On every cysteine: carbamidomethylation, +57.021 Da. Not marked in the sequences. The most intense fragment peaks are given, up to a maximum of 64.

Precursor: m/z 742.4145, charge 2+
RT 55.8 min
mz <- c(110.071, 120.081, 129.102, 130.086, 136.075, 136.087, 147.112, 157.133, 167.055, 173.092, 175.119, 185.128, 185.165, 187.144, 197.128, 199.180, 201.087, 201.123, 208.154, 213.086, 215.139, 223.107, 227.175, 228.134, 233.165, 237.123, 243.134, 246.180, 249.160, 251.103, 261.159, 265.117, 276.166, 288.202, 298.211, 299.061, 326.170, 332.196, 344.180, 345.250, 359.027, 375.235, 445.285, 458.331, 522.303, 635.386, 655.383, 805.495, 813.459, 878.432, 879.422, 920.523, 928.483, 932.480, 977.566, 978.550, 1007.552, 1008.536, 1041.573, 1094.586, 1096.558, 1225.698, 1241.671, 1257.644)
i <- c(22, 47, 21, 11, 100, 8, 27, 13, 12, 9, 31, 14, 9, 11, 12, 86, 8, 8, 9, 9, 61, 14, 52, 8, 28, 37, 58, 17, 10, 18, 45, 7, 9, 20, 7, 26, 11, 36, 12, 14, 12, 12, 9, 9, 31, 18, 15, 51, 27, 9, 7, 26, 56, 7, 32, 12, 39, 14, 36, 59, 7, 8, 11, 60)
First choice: LLYSSDGLIFVTR (confident, 99%)
PTMs: none
Chemical formula: C69H110N16O20
Cleavages seen: 10 of 12
Neutral mass: 1482.814 Da
Annotated peaks:
imm(F)	120.081
imm(Y)	136.075
y1	175.119
a2	199.180
VT internal	201.123
YS-28 internal	223.107
b2	227.175
IF-28 internal	233.165
YS internal	251.103
IF internal	261.159
y2	276.166
y3	375.235
y4	522.303
y5	635.386
y7	805.495
y8	920.523
y9	1007.552
y10	1094.586
y11	1257.644

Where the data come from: Proteolysis was carried out with trypsin. Peptides were fragmented with HCD and the spectra were recorded on Q Exactive.